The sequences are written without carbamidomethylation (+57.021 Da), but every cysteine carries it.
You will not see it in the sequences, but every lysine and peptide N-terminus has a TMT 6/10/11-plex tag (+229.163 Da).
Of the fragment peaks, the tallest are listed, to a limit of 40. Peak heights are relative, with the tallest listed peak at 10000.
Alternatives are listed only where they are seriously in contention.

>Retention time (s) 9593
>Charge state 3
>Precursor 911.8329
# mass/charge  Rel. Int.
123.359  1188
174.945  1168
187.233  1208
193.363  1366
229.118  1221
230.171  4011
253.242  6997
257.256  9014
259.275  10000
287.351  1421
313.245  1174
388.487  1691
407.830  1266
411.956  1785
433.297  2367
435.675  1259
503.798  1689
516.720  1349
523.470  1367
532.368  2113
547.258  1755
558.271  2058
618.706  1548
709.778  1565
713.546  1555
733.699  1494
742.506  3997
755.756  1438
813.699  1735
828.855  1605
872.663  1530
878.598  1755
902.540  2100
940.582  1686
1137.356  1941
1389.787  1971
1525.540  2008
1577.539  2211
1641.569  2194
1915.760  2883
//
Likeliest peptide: SDDLQDKAWQSVCPLVGK (prob. 90%)
Modified residues: only the fixed ones; Mass error: -0.3 ppm; Share of listed intensity explained: 18%; Source protein: CYRIA/CYRIB Rac1 binding domain-containing protein (MGAL_10B050588, A0A8B6FTK4); Position in protein: 73-90
Peak annotations: y2+ +GK at 433.297 | y3+ +V at 532.368 | y5+ +PL at 742.506 | y6+ +C at 902.540 | b3+ +SDD at 547.258 | whole tag at 230.171

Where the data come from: This sample is of Mytilus galloprovincialis origin. Experimental condition: run type: fraction series; material: gills; mixed conditions: control, solvent control (acetone) and TDCPP 10 µg/L at 7 and 28 days; extract: high pH reversed-phase peptide fraction; fraction: fraction 6. Peptides were produced with trypsin as the protease. Measured on LTQ Orbitrap Elite.